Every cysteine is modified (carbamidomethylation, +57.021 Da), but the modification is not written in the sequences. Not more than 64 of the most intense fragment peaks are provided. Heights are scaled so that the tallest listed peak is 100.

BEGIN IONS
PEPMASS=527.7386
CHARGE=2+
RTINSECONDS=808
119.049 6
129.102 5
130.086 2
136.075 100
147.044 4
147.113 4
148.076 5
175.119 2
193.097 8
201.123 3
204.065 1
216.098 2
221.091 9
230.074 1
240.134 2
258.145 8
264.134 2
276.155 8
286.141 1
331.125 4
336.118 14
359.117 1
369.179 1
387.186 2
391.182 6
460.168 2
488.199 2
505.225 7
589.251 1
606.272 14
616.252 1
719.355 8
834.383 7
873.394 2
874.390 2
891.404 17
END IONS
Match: YGDLTNDEK
Estimated probability: 99%
Modified residues: none
Formula: C44H67N11O19
Matched intensity: 90%
Observed mass: 1053.463 Da
Stretches of unproven order: none
Annotation: 129.102 y1-H2O+, 130.086 y1-NH3+, 136.075 Y immonium, 147.113 y1+, 193.097 a2+, 216.098 TN internal, 221.091 b2+, 230.074 ND internal, 258.145 y2-H2O+, 276.155 y2+, 286.141 GDL internal, 331.125 TND internal, 336.118 b3+, 359.117 NDE internal, 387.186 GDLT internal, 391.182 y3+, 460.168 TNDE internal, 488.199 y4-NH3+, 505.225 y4+, 589.251 y5-NH3+, 606.272 y5+, 719.355 y6+, 834.383 y7+, 873.394 y8-H2O+, 874.390 y8-H2O+ iso1, 891.404 y8+

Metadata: Proteolysis was carried out with trypsin. The peptide ions were fragmented by HCD; the mass spectrometer was Q Exactive.